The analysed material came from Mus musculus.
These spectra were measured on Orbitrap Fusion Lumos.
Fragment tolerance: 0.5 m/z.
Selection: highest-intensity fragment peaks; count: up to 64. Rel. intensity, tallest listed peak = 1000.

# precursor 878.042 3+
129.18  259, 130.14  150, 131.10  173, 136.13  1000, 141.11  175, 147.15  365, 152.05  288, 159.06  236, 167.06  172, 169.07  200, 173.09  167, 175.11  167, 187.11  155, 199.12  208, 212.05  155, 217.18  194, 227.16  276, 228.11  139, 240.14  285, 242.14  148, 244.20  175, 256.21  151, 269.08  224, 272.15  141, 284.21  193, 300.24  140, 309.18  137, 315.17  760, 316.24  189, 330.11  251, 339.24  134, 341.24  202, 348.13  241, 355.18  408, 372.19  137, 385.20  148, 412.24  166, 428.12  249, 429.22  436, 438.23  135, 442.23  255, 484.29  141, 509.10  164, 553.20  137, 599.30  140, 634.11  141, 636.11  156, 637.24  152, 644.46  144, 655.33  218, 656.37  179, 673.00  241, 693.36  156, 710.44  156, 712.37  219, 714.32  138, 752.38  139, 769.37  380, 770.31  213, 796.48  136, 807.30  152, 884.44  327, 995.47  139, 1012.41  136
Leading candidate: no confident match